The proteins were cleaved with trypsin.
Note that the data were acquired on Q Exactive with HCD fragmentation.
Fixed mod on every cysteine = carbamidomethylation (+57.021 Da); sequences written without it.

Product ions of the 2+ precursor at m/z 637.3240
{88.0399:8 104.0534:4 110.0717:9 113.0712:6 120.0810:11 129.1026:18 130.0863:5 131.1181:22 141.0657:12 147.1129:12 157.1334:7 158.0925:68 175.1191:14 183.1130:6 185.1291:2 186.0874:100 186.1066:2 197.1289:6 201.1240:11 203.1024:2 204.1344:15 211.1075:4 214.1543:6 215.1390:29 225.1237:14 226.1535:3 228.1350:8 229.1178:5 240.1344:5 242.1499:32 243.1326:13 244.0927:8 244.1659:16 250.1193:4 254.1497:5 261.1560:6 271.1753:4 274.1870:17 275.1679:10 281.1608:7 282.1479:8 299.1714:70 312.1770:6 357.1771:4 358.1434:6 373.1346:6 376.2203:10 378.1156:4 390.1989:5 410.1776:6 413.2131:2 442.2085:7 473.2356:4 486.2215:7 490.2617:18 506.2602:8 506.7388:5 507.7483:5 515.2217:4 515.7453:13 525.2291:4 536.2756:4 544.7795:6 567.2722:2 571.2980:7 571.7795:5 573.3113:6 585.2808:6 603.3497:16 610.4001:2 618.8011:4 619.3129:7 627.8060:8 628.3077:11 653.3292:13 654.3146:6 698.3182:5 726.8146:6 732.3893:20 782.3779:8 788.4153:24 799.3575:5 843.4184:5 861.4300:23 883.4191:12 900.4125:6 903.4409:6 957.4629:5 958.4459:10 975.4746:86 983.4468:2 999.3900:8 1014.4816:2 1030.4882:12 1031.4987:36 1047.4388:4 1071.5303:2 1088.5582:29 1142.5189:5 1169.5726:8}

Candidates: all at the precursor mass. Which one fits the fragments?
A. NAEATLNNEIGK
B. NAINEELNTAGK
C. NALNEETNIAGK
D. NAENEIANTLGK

Selected: B, NAINEELNTAGK. Looking at matched b and y ions, we get 5 for A, 14 for B, 12 for C and 6 for D.

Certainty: 99%
Ion assignments:
y1-H2O: 129.1026
y1-NH3: 130.0863
y1: 147.1129
AI-CO internal: 157.1334
a2: 158.0925
AI internal: 185.1291
b2: 186.0874
y2: 204.1344
EL-CO internal: 215.1390
EL-H2O internal: 225.1237
IN internal: 228.1350
EL internal: 243.1326
NE internal: 244.0927
a3: 271.1753
y3: 275.1679
b3-H2O: 281.1608
b3-NH3: 282.1479
b3: 299.1714
INE internal: 357.1771
NEE internal: 373.1346
y4: 376.2203
b4: 413.2131
y5-NH3: 473.2356
INEE internal: 486.2215
y5: 490.2617
b5-NH3: 525.2291
y10^2+: 544.7795
y11-H2O^2+: 571.2980
y6: 603.3497
y7: 732.3893
y8-H2O: 843.4184
y8: 861.4300
y9-H2O: 957.4629
y9-NH3: 958.4459
y9: 975.4746
y10-NH3: 1071.5303
y10: 1088.5582